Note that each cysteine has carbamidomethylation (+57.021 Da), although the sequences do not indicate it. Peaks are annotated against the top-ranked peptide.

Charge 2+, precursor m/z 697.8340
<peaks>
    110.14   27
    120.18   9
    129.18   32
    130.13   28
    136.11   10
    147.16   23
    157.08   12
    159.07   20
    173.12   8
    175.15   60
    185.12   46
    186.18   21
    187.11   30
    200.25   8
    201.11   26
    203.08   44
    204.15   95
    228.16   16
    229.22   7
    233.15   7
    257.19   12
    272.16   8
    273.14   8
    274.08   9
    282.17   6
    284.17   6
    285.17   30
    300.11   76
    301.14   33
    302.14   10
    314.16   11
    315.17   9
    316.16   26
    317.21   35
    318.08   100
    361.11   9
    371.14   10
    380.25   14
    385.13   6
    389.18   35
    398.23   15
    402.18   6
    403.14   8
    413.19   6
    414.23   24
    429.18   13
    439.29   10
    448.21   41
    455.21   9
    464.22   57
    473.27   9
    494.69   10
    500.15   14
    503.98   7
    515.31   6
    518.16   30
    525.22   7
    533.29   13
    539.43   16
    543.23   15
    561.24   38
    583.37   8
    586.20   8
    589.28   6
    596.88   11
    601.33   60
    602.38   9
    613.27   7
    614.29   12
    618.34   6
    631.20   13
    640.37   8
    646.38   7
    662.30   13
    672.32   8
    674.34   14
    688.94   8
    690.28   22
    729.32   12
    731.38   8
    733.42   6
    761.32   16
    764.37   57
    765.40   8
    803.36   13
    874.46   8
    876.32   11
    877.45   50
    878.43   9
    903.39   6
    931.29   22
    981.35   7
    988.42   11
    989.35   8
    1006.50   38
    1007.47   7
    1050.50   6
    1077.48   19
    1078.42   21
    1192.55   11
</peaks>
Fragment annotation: 110.14 imm H; 120.18 imm F; 129.18 y1-H2O; 136.11 imm Y; 147.16 y1; 175.15 a2; 185.12 b2-H2O; 187.11 y2-NH3; 203.08 b2; 204.15 y2; 300.11 b3-H2O; 317.21 y3; 318.08 b3; 361.11 a4; 371.14 b4-H2O; 389.18 b4; 439.29 y7^2; 464.22 y4; 500.15 b5-H2O; 503.98 y8^2; 518.16 b5; 539.43 y9^2; 583.37 y5-H2O; 596.88 y10^2; 601.33 y5; 602.38 y5 M+1; 613.27 b6-H2O; 631.20 b6; 640.37 y11^2; 688.94 p-H2O^2; 764.37 y6; 765.40 y6 M+1; 877.45 y7; 878.43 y7 M+1; 903.39 a8; 931.29 b8; 1006.50 y8; 1007.47 y8 M+1; 1050.50 a9; 1077.48 y9; 1078.42 b9; 1192.55 y10
Peptide matches:
#1 DSDAELYHFIGK | very strong, 99%
Modifications: none | Matched intensity: 60% | Backbone bonds with an ion: 11 of 11 | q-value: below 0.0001 | Order taken from the database: none

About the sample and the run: In terms of species, the sample is from Salmonella phage SPN3US. Sample details: material: cells; medium: M9CA medium with glucose. The proteins underwent trypsin digestion. The data come from Orbitrap Fusion Lumos. Fragments were measured at unit resolution, so match them within 0.5 m/z.